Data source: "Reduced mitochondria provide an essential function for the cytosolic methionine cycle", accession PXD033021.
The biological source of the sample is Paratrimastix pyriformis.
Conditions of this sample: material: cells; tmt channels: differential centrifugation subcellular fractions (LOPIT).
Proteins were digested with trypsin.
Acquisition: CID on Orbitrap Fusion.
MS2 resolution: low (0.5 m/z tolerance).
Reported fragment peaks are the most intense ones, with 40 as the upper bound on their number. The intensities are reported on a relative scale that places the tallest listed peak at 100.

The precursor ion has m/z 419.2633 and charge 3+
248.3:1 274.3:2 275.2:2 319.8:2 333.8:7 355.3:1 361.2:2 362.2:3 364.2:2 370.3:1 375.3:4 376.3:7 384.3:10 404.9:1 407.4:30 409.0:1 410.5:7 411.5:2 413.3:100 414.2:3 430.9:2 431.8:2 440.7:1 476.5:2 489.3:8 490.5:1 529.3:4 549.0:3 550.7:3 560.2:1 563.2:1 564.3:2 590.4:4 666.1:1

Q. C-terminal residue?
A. It is lysine (K).

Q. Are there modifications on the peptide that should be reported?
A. Yes, it is modified: a TMT 6/10/11-plex tag on the N-terminus and a TMT 6/10/11-plex tag on K7.

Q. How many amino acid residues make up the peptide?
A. A total of 7 residues.

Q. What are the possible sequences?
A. [+229.1629]-LADHTLK[+229.1629] [fairly high]

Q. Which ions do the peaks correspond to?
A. y1 at 376.3; y2 at 489.3; y3 at 590.4; b3 at 529.3; b4^2 at 333.8; b5^2 at 384.3; b5-H2O^2 at 375.3; precursor-H2O^3 at 413.3; y2+i at 490.5

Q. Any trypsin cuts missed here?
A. None present.

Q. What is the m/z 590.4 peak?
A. The peak at m/z 590.4 comes from y3, that is, the last 3 residues (TLK), charge 1+.